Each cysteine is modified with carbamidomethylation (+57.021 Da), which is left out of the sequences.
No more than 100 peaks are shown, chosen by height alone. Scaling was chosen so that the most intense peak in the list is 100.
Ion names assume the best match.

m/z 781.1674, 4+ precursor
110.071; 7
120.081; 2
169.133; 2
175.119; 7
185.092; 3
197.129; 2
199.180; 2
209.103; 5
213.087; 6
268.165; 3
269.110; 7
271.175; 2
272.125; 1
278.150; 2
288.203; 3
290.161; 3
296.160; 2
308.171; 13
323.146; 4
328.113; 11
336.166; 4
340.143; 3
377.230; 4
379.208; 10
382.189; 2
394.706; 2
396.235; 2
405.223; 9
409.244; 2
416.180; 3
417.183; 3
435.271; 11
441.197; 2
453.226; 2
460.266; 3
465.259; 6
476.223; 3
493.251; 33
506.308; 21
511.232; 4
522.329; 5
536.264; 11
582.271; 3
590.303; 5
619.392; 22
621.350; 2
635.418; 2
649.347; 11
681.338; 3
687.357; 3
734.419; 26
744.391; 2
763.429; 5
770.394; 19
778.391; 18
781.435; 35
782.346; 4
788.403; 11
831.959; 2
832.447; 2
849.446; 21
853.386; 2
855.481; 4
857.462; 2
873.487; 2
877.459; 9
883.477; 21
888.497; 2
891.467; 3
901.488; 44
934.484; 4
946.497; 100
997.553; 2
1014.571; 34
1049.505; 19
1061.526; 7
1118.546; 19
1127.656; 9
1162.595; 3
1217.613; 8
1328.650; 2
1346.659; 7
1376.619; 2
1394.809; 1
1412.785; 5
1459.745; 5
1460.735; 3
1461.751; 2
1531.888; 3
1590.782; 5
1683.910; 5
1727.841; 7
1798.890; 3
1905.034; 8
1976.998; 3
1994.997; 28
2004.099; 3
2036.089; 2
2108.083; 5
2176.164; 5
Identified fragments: 946.497 is y8, 901.488 is b9, 1014.571 is b10, 493.251 is b5, 1994.997 is y18, 734.419 is y6, 619.392 is y5, 506.308 is y4, 849.446 is y7, 883.477 is b9-H2O, 1118.546 is y10, 770.394 is b8-H2O, 308.171 is b3, 788.403 is b8, 649.347 is internal-PVAHML, 328.113 is internal-DPD, 536.264 is internal-PVAHM, 435.271 is y3, 379.208 is b4, 405.223 is internal-PVAH, 1127.656 is b11, 1217.613 is y11, 1905.034 is b18, 110.071 is imm. H, 175.119 is y1, 1061.526 is y9, 1346.659 is y12, 1727.841 is y15, 465.259 is a5, 213.087 is internal-DP, 522.329 is internal-PPTLL, 590.303 is b6, 1590.782 is y14, 2176.164 is b21, 1459.745 is y13, 2108.083 is y19, 209.103 is internal-HA, 511.232 is internal-HMLE, 323.146 is internal-HAN, 2004.099 is b19, 268.165 is internal-PVA, 687.357 is b7, 340.143 is internal-AHM, 185.092 is internal-DP-CO, 1976.998 is y18-H2O, 288.203 is y2, 1798.890 is y16, 290.161 is b3-H2O, 476.223 is b5-NH3, 409.244 is internal-PPTL, 888.497 is b17^2, 394.706 is b8^2, 296.160 is internal-PPT, 197.129 is internal-PV, 120.081 is imm. F, 271.175 is y2-NH3, 831.959 is b16^2, 453.226 is internal-AHML, 169.133 is internal-PV-CO, 441.197 is internal-PDDL, 1328.650 is y12-H2O, 997.553 is b10-NH3, 873.487 is a9, 278.150 is internal-PPT-H2O, 382.189 is internal-HML, 272.125 is internal-VGD, 1394.809 is b14
Peptide call: AVHANPPTLLLPVAHMLEVGDPDDLAFLR [secure]
Calculated mass: 3120.6430 Da; Matched intensity: 79%; Backbone bonds with an ion: 25 of 28; Residues whose order the peaks leave open: A1-H3, P12-V13

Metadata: Cell lysates digested, peptides fractionated into many fractions (possibly stable isotope labelled), analysed by LC-MS/MS on an Orbitrap Fusion Lumos; reanalysed with MaxQuant. The sample: material: cells. The digesting enzyme was trypsin. Instrument used: Orbitrap Fusion Lumos.